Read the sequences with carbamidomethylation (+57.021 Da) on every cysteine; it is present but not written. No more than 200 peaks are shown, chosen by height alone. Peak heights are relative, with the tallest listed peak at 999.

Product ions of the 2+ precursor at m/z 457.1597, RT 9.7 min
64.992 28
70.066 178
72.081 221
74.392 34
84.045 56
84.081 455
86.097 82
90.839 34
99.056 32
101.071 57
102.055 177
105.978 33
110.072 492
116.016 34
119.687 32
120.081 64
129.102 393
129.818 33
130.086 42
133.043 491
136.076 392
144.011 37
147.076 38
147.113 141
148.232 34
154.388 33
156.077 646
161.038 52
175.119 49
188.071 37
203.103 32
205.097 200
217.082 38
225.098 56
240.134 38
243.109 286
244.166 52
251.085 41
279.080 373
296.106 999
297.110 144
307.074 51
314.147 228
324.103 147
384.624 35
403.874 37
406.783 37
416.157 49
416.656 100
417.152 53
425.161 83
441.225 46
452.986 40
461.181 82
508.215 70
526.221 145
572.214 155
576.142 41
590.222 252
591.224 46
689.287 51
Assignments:
156.077  y1
243.109  y2
314.147  y3
461.181  y4
590.222  y5
324.103  b2
225.098  y2-H2O
572.214  y5-H2O
689.287  y6-CH4SO
133.043  a1
296.106  a2
425.161  precursor-CH4SO++
84.045  imm. E-H2O
102.055  imm. E
110.072  imm. H
136.076  imm. Y
297.110  a2 13C
591.224  y5 13C
Candidate sequences:
1. CYEM(+15.99)ASH	90%
PTMs: oxidation on M4
Formula: C36H52N10O14S2
Calculated monoisotopic mass: 912.3106 Da
Precursor mass error: -6.3 ppm
Backbone bonds with an ion: 5 of 6
Protein match: Profilin-1 (PFN1, P07737)
Location: 128-134
Neutral mass: 912.305 Da

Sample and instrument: Sample species: Homo sapiens. The sample: material: peripheral blood mononuclear cell nuclear extract; treatment: none (nuclear proteome); extract: nuclear extract, FASP digest; method: label-free, SAX fractionation; fraction: SAX pH 6. How were the ions fragmented? By HCD.